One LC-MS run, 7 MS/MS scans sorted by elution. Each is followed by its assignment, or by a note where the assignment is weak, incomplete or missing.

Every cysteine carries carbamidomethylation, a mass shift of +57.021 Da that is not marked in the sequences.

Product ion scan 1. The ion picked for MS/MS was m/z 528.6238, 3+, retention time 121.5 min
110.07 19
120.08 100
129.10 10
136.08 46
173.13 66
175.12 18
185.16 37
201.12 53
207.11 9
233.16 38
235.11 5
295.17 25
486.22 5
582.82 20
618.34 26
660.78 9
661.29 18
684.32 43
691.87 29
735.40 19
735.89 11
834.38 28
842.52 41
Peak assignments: y1 +R = 175.12 | y11^2 = 582.82 | y12^2 +A = 618.34 | y13^2 +F = 691.87 | y14^2 +S = 735.40 | b2 +LS = 201.12 | a2 = 173.13 | int. SF-28 = 207.11 | int. SF = 235.11 | immonium F = 120.08
Proposed peptide: LSFASGSSITLSTRR via the M+1 peak (probable)
Mods: none | Molecular formula: C67H115N21O23 | Calculated monoisotopic mass: 1581.8475 Da | Observed mass: 1582.850 Da (M+1 peak) | Residues the ladder does not order: S5-R14

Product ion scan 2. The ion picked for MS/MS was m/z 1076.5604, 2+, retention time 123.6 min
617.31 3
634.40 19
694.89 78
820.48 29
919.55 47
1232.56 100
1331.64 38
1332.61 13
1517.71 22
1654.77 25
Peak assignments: y11 = 1232.56 | y12 +V = 1331.64 | y13 +W = 1517.71 | y14 +H = 1654.77 | b6 = 634.40 | b7 +W = 820.48 | b8 +V = 919.55
Proposed peptide: VKGVIHWVPAEGSVECEVR via the M+1 peak (possible); else VKGVIHWVPADASVECEVR via the M+1 peak (unlikely)
The fragments do not clearly separate these candidates.
Observed mass: 2151.106 Da (M+1 peak)

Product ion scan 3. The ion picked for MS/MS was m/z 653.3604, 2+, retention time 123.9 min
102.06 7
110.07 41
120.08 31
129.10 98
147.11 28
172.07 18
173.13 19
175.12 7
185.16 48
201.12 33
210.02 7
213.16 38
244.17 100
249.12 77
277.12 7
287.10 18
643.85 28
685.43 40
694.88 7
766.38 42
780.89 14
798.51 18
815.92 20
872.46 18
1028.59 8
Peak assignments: y1 +K = 147.11 | y2 +P = 244.17 | y6 = 685.43 | y7 +I = 798.51 | y9 +TE = 1028.59 | b2 +EF = 277.12 | y1-18 = 129.10 | a1 = 102.06 | a2 = 249.12 | p-18^2 = 643.85 | immonium F = 120.08
Proposed peptide: EFTEIAKELPK via the M+1 peak (confident)
Mods: none | Molecular formula: C60H97N13O19 | Calculated monoisotopic mass: 1303.7024 Da | Observed mass: 1304.706 Da (M+1 peak) | Residues the ladder does not order: E1-F2, T3-E4, A6-L9

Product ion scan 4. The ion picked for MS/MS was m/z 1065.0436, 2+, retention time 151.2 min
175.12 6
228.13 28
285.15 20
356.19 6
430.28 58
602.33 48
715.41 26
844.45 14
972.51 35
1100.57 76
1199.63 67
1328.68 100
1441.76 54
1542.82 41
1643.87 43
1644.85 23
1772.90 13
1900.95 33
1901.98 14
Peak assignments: y1 +R = 175.12 | y4 +GVV = 430.28 | y6 +GD = 602.33 | y7 +L = 715.41 | y8 +Q[Deamidated] = 844.45 | y9 +Q = 972.51 | y10 +Q = 1100.57 | y11 +V = 1199.63 | y12 +E = 1328.68 | y13 +L = 1441.76 | y14 +T = 1542.82 | y15 +T = 1643.87 | y16 +E = 1772.90 | y18 +GA = 1900.95 | int. VQ = 228.13 | int. VQQ = 356.19
Proposed peptide: VEGAETTLEVQQQ[Deamidated]LGDGVVR (probable)
Mods: deamidation on Q13 | Molecular formula: C89H149N25O35 | Calculated monoisotopic mass: 2128.0648 Da | Precursor mass error: +3.7 ppm | Observed mass: 2128.073 Da | Residues the ladder does not order: V1-E2, G3-A4, G15-D16, G17-V19

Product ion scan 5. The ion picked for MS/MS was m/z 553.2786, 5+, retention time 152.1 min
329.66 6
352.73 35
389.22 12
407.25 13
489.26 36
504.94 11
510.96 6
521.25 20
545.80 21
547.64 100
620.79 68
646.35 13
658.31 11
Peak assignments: y4 = 521.25 | y5 +H = 658.31 | y5^2 = 329.66 | y11^2 = 620.79 | b3 +LRH = 407.25 | b6^2 +LEQ = 389.22 | b8^2 +AE = 489.26 | b9^2 +L = 545.80
Proposed peptide: LRHLEQAELFHFPLDDAAHQSMR via the M+1 peak (probable)
Mods: none | Molecular formula: C122H185N37O35S | Calculated monoisotopic mass: 2760.3555 Da | Observed mass: 2761.357 Da (M+1 peak) | Residues the ladder does not order: L1-H3, L4-Q6, A7-E8, F10-F12, P13-A18, Q20-R23

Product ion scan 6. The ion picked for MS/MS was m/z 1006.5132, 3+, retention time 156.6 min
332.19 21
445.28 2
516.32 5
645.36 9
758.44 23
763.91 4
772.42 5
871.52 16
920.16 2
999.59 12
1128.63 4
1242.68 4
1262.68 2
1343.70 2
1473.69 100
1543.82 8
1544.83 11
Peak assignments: y5 = 516.32 | y6^2 +F = 332.19 | y9 +KHA = 999.59
Proposed peptide: GAKPEMIELADTVTEMGMIKHAFQAGIK via the M+1 peak (possible); else SWMPPKHDLLSPITGDDGAQIEQIQLK (unlikely)
The fragments do not clearly separate these candidates.
Observed mass: 3016.518 Da (M+1 peak)

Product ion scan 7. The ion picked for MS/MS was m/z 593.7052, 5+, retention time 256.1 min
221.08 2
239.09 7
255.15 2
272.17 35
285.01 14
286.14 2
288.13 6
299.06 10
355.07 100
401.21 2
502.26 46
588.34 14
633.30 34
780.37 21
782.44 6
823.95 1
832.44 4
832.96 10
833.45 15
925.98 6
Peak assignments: y2 +PR = 272.17 | y3 +E = 401.21 | y4 +T = 502.26 | y5 +M = 633.30 | y6 +F = 780.37 | b14^2 = 782.44 | b15^2 +T = 832.96 | b16^2 +W = 925.98 | y2-17 = 255.15 | b15-18^2 = 823.95 | int. TW = 288.13
Proposed peptide: ALLDKHMGDKDLLLTWFGQFMTEPR via the M+2 peak (probable)
Mods: none | Molecular formula: C135H208N34O37S2 | Calculated monoisotopic mass: 2961.4881 Da | Observed mass: 2963.490 Da (M+2 peak) | Residues the ladder does not order: A1-L14, F17-Q19, P24-R25

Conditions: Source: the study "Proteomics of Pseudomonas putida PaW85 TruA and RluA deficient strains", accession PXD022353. The sample under study is from Pseudomonas putida KT2440. Sample details: strain: PaW85 (KT2440 isogenic); material: whole cells; genotype: rluA deletion; medium: M9 glucose + casamino acids; time: mid-log phase. Digestion was done with trypsin. Spectrometer: LTQ Orbitrap XL.